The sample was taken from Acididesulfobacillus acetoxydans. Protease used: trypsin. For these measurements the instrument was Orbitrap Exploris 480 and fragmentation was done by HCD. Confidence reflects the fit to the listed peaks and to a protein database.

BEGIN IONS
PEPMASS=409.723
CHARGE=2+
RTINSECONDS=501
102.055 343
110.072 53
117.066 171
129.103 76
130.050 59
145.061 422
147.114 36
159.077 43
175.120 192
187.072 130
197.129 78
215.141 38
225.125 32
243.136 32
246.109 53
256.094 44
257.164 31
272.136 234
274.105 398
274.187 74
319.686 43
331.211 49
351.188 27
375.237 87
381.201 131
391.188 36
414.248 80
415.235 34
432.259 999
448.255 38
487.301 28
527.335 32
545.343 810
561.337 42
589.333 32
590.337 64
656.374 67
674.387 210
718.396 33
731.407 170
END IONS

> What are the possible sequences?
SGELGTVR
Confidence in the match: 0.99

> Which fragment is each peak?
432.26	y4
545.34	y5
145.06	b2
274.11	b3
102.06	immonium E
674.39	y6
175.12	y1
117.07	a2
731.41	y7
187.07	internal-GE
375.24	y3
414.25	y4-H2O
274.19	y2
656.37	y6-H2O
246.11	a3
256.09	b3-H2O
159.08	internal-GT
215.14	internal-EL-CO
415.24	y4-NH3
527.34	y5-H2O
225.13	internal-EL-H2O
243.14	internal-EL
257.16	y2-NH3

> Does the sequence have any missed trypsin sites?
No missed sites.

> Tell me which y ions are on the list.
y1, y2, y3, y4, y5, y6 and y7.

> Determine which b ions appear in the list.
b2 and b3.